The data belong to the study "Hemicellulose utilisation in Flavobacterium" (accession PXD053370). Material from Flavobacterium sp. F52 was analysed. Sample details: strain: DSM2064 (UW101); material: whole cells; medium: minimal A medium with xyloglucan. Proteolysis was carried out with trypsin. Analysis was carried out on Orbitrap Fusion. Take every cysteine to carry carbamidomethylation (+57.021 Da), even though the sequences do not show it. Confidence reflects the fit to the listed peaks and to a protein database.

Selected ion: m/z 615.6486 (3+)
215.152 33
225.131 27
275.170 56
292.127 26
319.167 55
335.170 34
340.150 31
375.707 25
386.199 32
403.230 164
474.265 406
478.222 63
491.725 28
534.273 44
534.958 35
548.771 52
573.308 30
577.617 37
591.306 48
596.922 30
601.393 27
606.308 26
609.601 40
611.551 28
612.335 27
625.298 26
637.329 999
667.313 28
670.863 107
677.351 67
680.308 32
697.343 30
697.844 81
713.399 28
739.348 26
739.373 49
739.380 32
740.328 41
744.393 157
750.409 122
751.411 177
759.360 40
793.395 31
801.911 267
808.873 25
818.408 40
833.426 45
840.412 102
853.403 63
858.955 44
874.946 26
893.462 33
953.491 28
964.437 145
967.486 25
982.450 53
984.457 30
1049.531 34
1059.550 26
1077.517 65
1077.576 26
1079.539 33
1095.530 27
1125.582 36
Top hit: ELDFSKFDLIYAGAQK
Est. probability: 99%
Modifications: none
Molecular formula: C86H129N19O26
Monoisotopic mass: 1843.9356 Da
Protein match: Phosphoserine aminotransferase (serC, A0A444VUA8)
Protein positions: 178-193
Measured neutral mass: 1843.924 Da
Residues whose order the peaks leave open: E1-L2, S5-K6, F7-D8, G13-A14, Q15-K16
Ions assigned:
ion	m/z
y2	275.170
internal YAG	292.127
y6^2	319.167
b3-H2O	340.150
y7^2	375.707
y4-NH3	386.199
y4	403.230
y5	474.265
b8^2	491.725
y6	637.329
y12^2	670.863
y13^2	744.393
y7	750.409
y14-NH3^2	793.395
y14^2	801.911
b8-H2O	964.437
b8	982.450
b9-H2O	1077.517
b9	1095.530
y10	1125.582